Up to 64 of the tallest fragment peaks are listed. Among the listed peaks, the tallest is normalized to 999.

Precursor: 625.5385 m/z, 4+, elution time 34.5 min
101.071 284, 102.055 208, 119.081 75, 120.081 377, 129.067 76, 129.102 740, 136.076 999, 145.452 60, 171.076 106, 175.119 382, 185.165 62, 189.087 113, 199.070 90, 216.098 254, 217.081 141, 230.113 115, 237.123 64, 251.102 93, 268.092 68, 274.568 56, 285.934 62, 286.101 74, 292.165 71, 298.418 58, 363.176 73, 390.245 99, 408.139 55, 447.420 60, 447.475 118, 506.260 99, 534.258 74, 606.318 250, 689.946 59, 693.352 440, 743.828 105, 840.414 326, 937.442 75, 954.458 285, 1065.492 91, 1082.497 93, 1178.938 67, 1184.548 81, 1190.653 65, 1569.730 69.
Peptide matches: {"YKVDYESQSTDTQNFSSESKR": 0.90}
Modifications: none
Elemental formula: C105H159N29O42
Bonds covered: 8 of 20
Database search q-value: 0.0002
Protein match: Insulin-like growth factor-binding protein 3 (IGFBP3, P17936)
Location: 186-206
Stretches of unproven order: Y1-K2, V3-D4, Y5-Q13, S17-E18, S19-K20
Assigned peaks:
y1+	175.12
y3+	390.25
y5+	606.32
y6+	693.35
y7+	840.41
y8+	954.46
b2+	292.17
b4+	506.26
y8-NH3+	937.44
y9-NH3+	1065.49
internal ST-H2O	171.08
internal ST	189.09
internal ES-H2O	199.07
internal SQ	216.10
internal ES	217.08
internal TQ	230.11
internal DYE	408.14
imm. Q	101.07
imm. E	102.06
imm. F	120.08
imm. Y	136.08

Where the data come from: Sample source (organism): Homo sapiens. Sample details: material: well-differentiated pediatric bronchial epithelial cell culture secretome; time: 96 hours post-infection. The peptides come from proteins digested with trypsin. Instrument used: Q Exactive. Fragmentation used: HCD.